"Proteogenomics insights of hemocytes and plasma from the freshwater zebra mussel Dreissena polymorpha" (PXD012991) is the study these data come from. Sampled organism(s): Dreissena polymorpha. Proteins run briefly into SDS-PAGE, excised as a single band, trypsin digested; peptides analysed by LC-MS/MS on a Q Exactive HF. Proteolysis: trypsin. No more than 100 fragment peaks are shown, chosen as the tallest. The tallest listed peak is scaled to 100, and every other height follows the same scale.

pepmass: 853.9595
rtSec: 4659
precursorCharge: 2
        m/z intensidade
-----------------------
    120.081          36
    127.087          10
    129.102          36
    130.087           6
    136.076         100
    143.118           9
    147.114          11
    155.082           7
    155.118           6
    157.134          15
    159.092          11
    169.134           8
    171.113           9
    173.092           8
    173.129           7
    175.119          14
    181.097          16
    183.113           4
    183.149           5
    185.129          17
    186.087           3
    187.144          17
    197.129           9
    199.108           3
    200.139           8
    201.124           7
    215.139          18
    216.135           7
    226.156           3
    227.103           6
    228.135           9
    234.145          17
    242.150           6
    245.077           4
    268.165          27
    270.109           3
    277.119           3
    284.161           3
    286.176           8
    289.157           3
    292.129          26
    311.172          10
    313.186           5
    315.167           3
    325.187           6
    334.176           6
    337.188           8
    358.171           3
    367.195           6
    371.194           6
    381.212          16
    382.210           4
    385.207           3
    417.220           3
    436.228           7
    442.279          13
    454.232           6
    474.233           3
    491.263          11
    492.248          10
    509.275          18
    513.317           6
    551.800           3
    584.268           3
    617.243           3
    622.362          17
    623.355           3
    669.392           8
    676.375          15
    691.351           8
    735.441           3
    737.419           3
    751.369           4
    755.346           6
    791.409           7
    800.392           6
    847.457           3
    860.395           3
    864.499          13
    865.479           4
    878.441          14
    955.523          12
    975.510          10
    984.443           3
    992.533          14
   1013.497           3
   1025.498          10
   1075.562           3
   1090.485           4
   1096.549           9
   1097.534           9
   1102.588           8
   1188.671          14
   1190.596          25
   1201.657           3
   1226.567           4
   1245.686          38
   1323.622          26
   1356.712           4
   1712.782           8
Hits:
- GLYQGPVQEIIQFSK [99%]
Modified residues: none | Matched intensity: 43% | Protein: Uncharacterized protein (DPMN_186670, A0A9D4DQ24) | Protein positions: 1082-1096 | Protein's organism: Dreissena polymorpha | Measured neutral mass: 1705.904 Da | Stretches of unproven order: G1-L2, P6-V7
Ions assigned:
147.114: y(1)+
234.145: y(2)+
381.212: y(3)+
509.275: y(4)+
622.362: y(5)+
735.441: y(6)+
864.499: y(7)+
992.533: y(8)+
1188.671: y(10)+
1245.686: y(11)+
623.355: y(11)++
171.113: b(2)+
334.176: b(3)+
129.102: y(1)-H2O+
130.087: y(1)-NH3+
216.135: y(2)-H2O+
491.263: y(4)-H2O+
492.248: y(4)-NH3+
847.457: y(7)-NH3+
975.510: y(8)-NH3+
1356.712: y(12)-NH3+
143.118: a(2)+
325.187: internal PVQ
371.194: internal QEI
382.210: internal QGPV
454.232: internal PVQE
120.081: imm. F
136.076: imm. Y